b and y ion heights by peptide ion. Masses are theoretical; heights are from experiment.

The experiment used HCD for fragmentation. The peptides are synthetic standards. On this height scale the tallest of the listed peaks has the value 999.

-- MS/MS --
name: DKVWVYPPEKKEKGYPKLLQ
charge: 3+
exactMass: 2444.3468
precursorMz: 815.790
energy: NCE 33
mass, Int., Ion
147.0764, 754, y_1
244.1292, 873, b_2
260.1605, 258, y_2
343.1976, 707, b_3
529.2769, 209, b_4
598.3923, 344, y_5
628.3453, 141, b_5
761.4556, 52, y_6
779.4536, 133, y_13++
791.4086, 119, b_6
818.4771, 120, y_7
827.9800, 999, y_14++
909.5117, 273, y_15++
946.5720, 122, y_8
959.0458, 75, y_16++
1052.0854, 210, y_17++
1075.6146, 87, y_9
1203.7096, 46, y_10

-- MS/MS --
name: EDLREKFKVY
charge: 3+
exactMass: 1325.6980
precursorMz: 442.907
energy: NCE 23
mass, Int., Ion
182.0812, 999, y_1
245.0768, 72, b_2
281.1496, 108, y_2
342.7076, 66, y_5++
485.2794, 61, y_7++
523.7851, 77, b_8++
541.8215, 351, y_8++
556.3130, 169, y_4
573.3193, 556, b_9++
599.3350, 249, y_9++
684.4079, 44, y_5
813.4505, 43, y_6

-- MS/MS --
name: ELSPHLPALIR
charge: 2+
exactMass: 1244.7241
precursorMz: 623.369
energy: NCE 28
mass, Int., Ion
175.1190, 87, y_1
243.1339, 98, b_2
288.2030, 20, y_2
330.1660, 37, b_3
401.2871, 14, y_3
410.2636, 341, y_7++
427.2187, 6, b_4
458.7900, 999, y_8++
472.3242, 14, y_4
502.3060, 371, y_9++
558.8480, 101, y_10++
564.2776, 85, b_5
569.3770, 843, y_5
677.3617, 142, b_6
682.4610, 275, y_6
774.4145, 3, b_7
819.5200, 105, y_7
845.4516, 6, b_8
916.5727, 226, y_8
958.5356, 16, b_9
1003.6047, 86, y_9
1071.6198, 22, b_10

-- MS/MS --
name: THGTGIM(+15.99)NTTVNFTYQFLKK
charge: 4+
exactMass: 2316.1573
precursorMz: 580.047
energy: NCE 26
mass, Int., Ion
147.1128, 117, y_1
239.1139, 224, b_2
275.2078, 60, y_2
284.1479, 38, b_6++
357.6656, 183, b_7++
388.2918, 21, y_3
414.6871, 37, b_8++
454.2045, 286, b_5
465.2109, 167, b_9++
535.3602, 69, y_4
567.2885, 999, b_6
584.2993, 130, y_14+++
594.8242, 198, y_9++
644.3585, 209, y_10++
663.4188, 37, y_5
694.8823, 607, y_11++
714.3239, 174, b_7
745.4061, 213, y_12++
802.4276, 568, y_13++
826.4822, 158, y_6
828.3669, 55, b_8
875.9453, 93, y_14++
927.5298, 147, y_7
1074.5983, 64, y_8
1188.6411, 98, y_9

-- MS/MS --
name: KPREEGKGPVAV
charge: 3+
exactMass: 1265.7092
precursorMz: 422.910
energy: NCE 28
mass, Int., Ion
118.0863, 273, y_1
189.1234, 273, y_2
226.1550, 33, b_2
320.6743, 10, b_5++
385.2445, 11, y_4
413.2325, 23, b_7++
441.7432, 59, b_8++
490.2696, 42, b_9++
521.2880, 17, y_10++
539.8038, 288, b_10++
569.8144, 999, y_11++
575.3224, 346, b_11++
627.3824, 10, y_7
640.3413, 20, b_5
697.3628, 83, b_6
825.4577, 56, b_7
882.4792, 28, b_8

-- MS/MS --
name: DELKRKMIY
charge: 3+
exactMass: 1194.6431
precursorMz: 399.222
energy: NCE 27
mass, Int., Ion
182.0812, 644, y_1
245.0768, 210, b_2
295.1652, 79, y_2
355.7045, 29, y_5++
358.1609, 7, b_3
419.7520, 175, y_6++
451.2498, 162, b_7++
476.2940, 999, y_7++
507.7919, 711, b_8++
540.8154, 288, y_8++
554.3007, 12, y_4
642.3569, 9, b_5
710.4018, 17, y_5
838.4968, 15, y_6
901.4924, 27, b_7

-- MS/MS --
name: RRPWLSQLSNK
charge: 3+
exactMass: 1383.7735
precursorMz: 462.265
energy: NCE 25
mass, Int., Ion
147.1128, 307, y_1
157.1084, 37, b_2++
261.1557, 166, y_2
313.2095, 38, b_2
348.1878, 69, y_3
355.2165, 18, b_5++
398.7325, 21, b_6++
461.2718, 38, y_4
462.7617, 999, b_7++
519.3038, 407, b_8++
562.8198, 708, b_9++
619.8412, 936, b_10++
676.3624, 52, y_6

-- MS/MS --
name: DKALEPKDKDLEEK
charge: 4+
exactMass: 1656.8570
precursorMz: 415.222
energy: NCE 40
mass, Int., Ion
147.1128, 999, y_1
244.1292, 799, b_2
259.6447, 35, y_4++
276.1554, 853, y_2
279.1501, 167, b_5++
315.1663, 749, b_3
367.8644, 275, y_9+++
380.8680, 27, b_10+++
405.1980, 404, y_3
428.2504, 426, b_4
438.7191, 97, y_7++
449.2375, 23, b_8++
502.7666, 381, y_8++
518.2820, 553, y_4
551.2930, 656, y_9++
557.2930, 75, b_5
633.3090, 388, y_5
654.3457, 38, b_6
672.3563, 37, y_11++
761.4039, 228, y_6
782.4407, 28, b_7
876.4309, 526, y_7
897.4677, 39, b_8
1004.5259, 146, y_8
1101.5786, 40, y_9

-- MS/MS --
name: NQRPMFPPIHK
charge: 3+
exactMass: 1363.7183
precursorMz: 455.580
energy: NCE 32
mass, Int., Ion
147.1128, 201, y_1
284.1717, 393, y_2
296.1843, 330, y_5++
399.2099, 158, b_3
494.3085, 508, y_4
561.8157, 110, y_9++
591.3613, 999, y_5
625.8450, 135, y_10++
627.3032, 624, b_5
774.3716, 315, b_6

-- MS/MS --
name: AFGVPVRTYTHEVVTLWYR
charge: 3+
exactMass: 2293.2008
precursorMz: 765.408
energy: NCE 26
mass, Int., Ion
175.1190, 57, y_1
219.1128, 120, b_2
276.1343, 241, b_3
338.1823, 20, y_2
375.2027, 113, b_4
524.2616, 86, y_3
601.8195, 117, y_9++
615.3250, 134, b_11++
637.3456, 67, y_4
679.8462, 557, b_12++
729.3804, 318, b_13++
733.8750, 63, y_11++
738.3933, 231, y_5
778.9146, 166, b_14++
829.4385, 74, b_15++
837.4617, 294, y_6
911.9836, 29, y_14++
936.5302, 253, y_7
960.5099, 999, y_15++
1038.5549, 257, y_17++
1065.5728, 149, y_8
1092.5836, 100, b_10

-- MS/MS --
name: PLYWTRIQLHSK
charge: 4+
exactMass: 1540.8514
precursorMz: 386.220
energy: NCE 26
mass, Int., Ion
147.1128, 59, y_1
186.1055, 13, y_3++
211.1441, 113, b_2
234.1448, 151, y_2
371.2037, 88, y_3
374.2074, 13, b_3
390.2244, 24, y_9+++
409.2214, 36, b_6++
436.9119, 12, b_10+++
441.2694, 26, y_7++
444.5788, 145, y_10+++
465.7634, 41, b_7++
465.9226, 9, b_11+++
482.2735, 49, y_11+++
484.2878, 31, y_4
491.7932, 456, y_8++
529.7927, 64, b_8++
584.8329, 999, y_9++
586.3348, 48, b_9++
612.3464, 11, y_5
666.3646, 414, y_10++

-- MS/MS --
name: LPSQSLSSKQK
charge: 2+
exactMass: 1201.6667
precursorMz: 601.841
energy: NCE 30
mass, Int., Ion
147.1128, 62, y_1
211.1441, 90, b_2
275.1714, 59, y_2
298.1761, 35, b_3
403.2664, 19, y_3
426.2347, 35, b_4
453.2562, 14, y_8++
490.2984, 40, y_4
496.7722, 137, y_9++
513.2667, 47, b_5
528.7878, 23, b_10++
545.2986, 999, y_10++
577.3304, 101, y_5
626.3508, 11, b_6
690.4145, 50, y_6
713.3828, 6, b_7
777.4465, 179, y_7
800.4149, 9, b_8
905.5051, 68, y_8
928.5098, 55, b_9
992.5371, 268, y_9
1056.5684, 33, b_10
1089.5898, 52, y_10

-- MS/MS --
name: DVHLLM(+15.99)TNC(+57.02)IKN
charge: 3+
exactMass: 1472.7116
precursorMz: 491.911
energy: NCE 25
mass, Int., Ion
133.0608, 976, y_1
215.1026, 75, b_2
261.1557, 741, y_2
267.6389, 106, y_4++
289.6685, 45, b_5++
324.6603, 118, y_5++
352.1616, 248, b_3
363.1862, 481, b_6++
374.2398, 394, y_3
375.1842, 110, y_6++
413.7100, 80, b_7++
448.7019, 103, y_7++
465.2456, 893, b_4
470.7315, 218, b_8++
505.2439, 101, y_8++
534.2704, 999, y_4
550.7468, 281, b_9++
561.7859, 38, y_9++
578.3297, 878, b_5
648.3134, 451, y_5
725.3651, 450, b_6
749.3610, 459, y_6
826.4128, 110, b_7
940.4557, 71, b_8
1009.4805, 36, y_8
1100.4863, 113, b_9
1213.5704, 64, b_10